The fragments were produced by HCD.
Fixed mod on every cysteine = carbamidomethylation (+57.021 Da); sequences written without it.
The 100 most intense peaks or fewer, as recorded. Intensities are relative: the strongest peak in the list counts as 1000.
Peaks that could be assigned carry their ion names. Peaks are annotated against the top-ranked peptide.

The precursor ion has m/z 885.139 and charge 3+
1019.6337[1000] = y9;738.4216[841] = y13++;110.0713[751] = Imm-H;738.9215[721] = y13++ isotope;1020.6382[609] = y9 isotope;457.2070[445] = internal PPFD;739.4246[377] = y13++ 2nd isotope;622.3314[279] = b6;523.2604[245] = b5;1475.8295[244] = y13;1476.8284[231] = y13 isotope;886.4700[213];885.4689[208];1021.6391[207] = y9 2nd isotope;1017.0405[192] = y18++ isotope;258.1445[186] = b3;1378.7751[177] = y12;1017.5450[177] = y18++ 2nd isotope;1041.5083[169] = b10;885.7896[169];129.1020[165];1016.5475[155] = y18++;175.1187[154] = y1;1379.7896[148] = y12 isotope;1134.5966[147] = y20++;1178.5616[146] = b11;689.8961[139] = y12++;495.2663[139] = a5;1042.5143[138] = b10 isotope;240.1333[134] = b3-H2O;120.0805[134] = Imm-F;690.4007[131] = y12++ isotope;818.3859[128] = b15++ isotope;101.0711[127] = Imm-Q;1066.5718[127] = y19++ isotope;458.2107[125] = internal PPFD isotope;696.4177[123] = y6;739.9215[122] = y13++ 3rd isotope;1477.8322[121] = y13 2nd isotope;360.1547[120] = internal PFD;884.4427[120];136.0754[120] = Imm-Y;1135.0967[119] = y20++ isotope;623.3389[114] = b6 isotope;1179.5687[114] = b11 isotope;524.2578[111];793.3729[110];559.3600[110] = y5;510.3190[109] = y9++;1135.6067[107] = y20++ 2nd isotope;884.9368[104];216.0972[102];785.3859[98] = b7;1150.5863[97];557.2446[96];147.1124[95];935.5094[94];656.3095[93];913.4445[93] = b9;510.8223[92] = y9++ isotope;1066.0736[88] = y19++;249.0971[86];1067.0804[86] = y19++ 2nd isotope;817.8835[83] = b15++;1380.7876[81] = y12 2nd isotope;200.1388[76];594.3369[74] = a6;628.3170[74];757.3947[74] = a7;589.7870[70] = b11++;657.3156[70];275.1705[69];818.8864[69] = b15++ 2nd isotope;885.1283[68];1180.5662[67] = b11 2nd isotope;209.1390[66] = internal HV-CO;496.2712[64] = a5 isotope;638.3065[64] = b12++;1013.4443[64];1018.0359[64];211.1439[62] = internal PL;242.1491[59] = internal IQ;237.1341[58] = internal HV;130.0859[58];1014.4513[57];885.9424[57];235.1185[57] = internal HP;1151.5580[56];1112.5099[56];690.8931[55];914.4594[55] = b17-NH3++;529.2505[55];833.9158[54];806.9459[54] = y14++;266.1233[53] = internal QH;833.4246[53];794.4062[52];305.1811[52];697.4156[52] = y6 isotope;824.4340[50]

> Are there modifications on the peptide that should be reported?
No, there is none to report.

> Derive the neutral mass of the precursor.
The calculation (m/z − 1.00728) × 3 returns 2652.395 Da.

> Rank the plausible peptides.
GSIQHVYGAQHPPFDPLLHGTLLR 0.99

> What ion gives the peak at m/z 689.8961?
The peak at m/z 689.8961 comes from y12++, that is, the last 12 residues (PFDPLLHGTLLR), charge 2+.

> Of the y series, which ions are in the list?
y1, y5, y6, y9, y12, y13, y14, y18, y19 and y20.

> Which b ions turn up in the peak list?
b3, b5, b6, b7, b9, b10, b11, b12 and b15.

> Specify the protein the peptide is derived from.
TBC1 domain family member 22A (TBC1D22A, Q8WUA7), residues 20 to 43.